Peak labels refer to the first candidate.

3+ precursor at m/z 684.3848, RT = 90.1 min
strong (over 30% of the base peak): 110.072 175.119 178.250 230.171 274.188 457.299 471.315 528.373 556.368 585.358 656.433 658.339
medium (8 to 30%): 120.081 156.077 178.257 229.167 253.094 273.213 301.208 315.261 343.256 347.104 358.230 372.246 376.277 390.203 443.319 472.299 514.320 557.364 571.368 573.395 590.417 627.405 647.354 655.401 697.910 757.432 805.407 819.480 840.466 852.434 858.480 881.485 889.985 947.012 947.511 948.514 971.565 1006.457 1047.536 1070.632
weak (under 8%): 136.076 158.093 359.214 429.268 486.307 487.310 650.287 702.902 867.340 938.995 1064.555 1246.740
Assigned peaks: y1 +R (175.119), y2 +V (274.188), y5 +PFE (647.354), y8 +IEK[TMT6plex] (1246.740), b1 +[TMT6plex]-A (301.208), b2 +G (358.230), b3 +A (429.268), b5 +ND (658.339), b6 +F (805.407), b8 +IE (1047.536), b9^2 +K[TMT6plex] (702.902), y1-17 (158.093), a1 (273.213), Imm-F (120.081), whole tag (230.171)
Peptide: [TMT6plex]-AGANDFIEK[TMT6plex]PFEVR [99%]
Modified residues: a TMT 6/10/11-plex tag on the N-terminus and a TMT 6/10/11-plex tag on K9; Precursor error: +3.5 ppm; Matched intensity: 28%; Cleavages seen: 9 of 13; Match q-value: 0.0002; Taxon: Desulfitobacterium hafniense; Order taken from the database: N4-D5, I7-E8, P10-E12

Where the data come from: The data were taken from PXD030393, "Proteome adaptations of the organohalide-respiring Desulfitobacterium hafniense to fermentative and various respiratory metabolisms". The sample analysed here came from Desulfitobacterium hafniense DCB-2. Sample details: strain: DCB-2; material: cells; extract: OFF-Gel peptide fraction; fraction: 02. The enzyme used for digestion was trypsin. Recorded with HCD fragmentation (instrument: Orbitrap Fusion Lumos).